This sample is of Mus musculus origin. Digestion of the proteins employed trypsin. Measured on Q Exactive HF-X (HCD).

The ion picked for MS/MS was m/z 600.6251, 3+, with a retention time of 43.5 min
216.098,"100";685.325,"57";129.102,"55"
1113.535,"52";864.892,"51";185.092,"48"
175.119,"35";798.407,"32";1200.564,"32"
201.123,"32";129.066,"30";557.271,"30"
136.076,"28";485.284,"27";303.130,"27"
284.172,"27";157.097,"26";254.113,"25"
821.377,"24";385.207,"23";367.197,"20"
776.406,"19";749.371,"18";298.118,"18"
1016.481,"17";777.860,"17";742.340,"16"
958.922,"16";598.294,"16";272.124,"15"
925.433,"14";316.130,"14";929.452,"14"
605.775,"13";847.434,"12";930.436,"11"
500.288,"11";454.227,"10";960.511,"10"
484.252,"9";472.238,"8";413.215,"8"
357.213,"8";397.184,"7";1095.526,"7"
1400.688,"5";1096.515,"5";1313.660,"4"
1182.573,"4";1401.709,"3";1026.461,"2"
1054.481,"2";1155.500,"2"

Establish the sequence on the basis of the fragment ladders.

Since the precursor at m/z 600.6251 has charge 3+, its neutral mass is 1798.853 Da.

The y series goes from the C-terminus, and its starting value is water plus a proton (19.018):
y2 284.172: +265.154 = tentatively H + K, order unknown
y3 413.215: +129.043 = E
y4 484.252: +71.037 = A
y5 598.294: +114.042 = N
y6 685.325: +87.031 = S
y7 798.407: +113.082 = L/I
y8 929.452: +131.045 = M
y9 1016.481: +87.029 = S
y10 1113.535: +97.054 = P
y11 1200.564: +87.029 = S
y12 1313.660: +113.096 = L/I
y13 1400.688: +87.028 = S
MH+ minus the last y ion: 399.17 = a stretch that the mass alone does not identify

b series, read from the N-terminus, starting from a proton (1.007):
b2 216.098: +215.091 = tentatively N + T, or Q + S, order unknown
b3 303.130: +87.032 = S

Joining the ladders at b 303.130 and y 1400.688: 97.05 = P

Result: [215.091]SPSLSPSMLSNAE[265.154], incomplete where a mass is shown. L is written for L/I.

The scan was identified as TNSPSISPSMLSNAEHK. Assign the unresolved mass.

Gap 215.091 -> TN (215.091)
Gap 265.154 -> HK (265.154)
Its calculated mass is 1798.852 Da, and the precursor gives 1798.853.

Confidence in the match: 0.99
Peak annotations: {"y1-H2O": 129.102, "int SP-CO": 157.097, "int SP": 185.092, "int SI": 201.123, "b2": 216.098, "int SPS-H2O": 254.113, "int SPS": 272.124, "y2": 284.172, "b3": 303.130, "int PSM": 316.130, "int SPSI": 385.207, "y3": 413.215, "y4": 484.252, "y10++": 557.271, "y5": 598.294, "y6": 685.325, "y14++": 749.371, "y7": 798.407, "y8": 929.452, "y9": 1016.481, "y10-H2O": 1095.526, "y10-NH3": 1096.515, "y10": 1113.535, "y11": 1200.564, "y12": 1313.660, "y13": 1400.688}